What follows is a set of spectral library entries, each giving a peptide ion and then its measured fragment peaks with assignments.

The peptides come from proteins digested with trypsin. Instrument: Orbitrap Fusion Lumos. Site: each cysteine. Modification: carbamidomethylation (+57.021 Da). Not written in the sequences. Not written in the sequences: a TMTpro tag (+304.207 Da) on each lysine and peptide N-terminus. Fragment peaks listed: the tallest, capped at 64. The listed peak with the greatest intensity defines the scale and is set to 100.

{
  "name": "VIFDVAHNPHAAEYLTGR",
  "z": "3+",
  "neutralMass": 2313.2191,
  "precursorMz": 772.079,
  "peak_list": {"110.071": [30, "imm(H)"],"207.123": [5, "internal PH-CO"],"225.042": 4,"226.812": 7,"226.827": 17,"230.170": 5,"233.181": 4,"235.119": [6, "internal PH"],"239.095": 6,"252.109": [11, "internal HN"],"299.061": 4,"305.214": [10, "intact tag"],"315.107": 3,"323.146": [4, "internal AHN"],"333.188": [4, "y3"],"348.257": 5,"349.260": 6,"376.252": 54,"390.234": 3,"404.283": [19, "b1"],"439.769": 4,"451.319": 7,"509.258": [11, "y9++"],"517.366": [15, "b2"],"543.816": [18, "b7++"],"545.383": 5,"557.785": [5, "y10++"],"572.372": 6,"573.375": 17,"574.378": 22,"586.841": 6,"600.838": [20, "b8++"],"609.333": [9, "y5"],"644.449": 5,"645.450": 12,"664.434": [5, "b3"],"671.439": 10,"672.444": 44,"673.447": 100,"683.338": [6, "y12++"],"738.373": [9, "y6"],"744.521": 14,"766.400": [4, "precursor-NH3+++"],"779.462": [51, "b4"],"809.413": [18, "y7"],"853.450": [4, "b13++"],"878.529": [22, "b5"],"880.450": [35, "y8"],"921.577": [3, "a6"],"948.564": 3,"949.567": [51, "b6"],"955.983": [4, "y17++"],"1017.507": [12, "y9"],"1077.048": 3,"1086.631": [3, "b7"],"1097.536": [4, "y10-NH3"],"1114.562": [100, "y10"],"1211.581": [5, "y11-NH3"],"1228.605": [19, "y11"],"1365.654": [10, "y12"],"1383.763": 3,"1386.809": 3,"1387.756": 3,"1436.707": [6, "y13"]}
}
Chance of being right: 0.99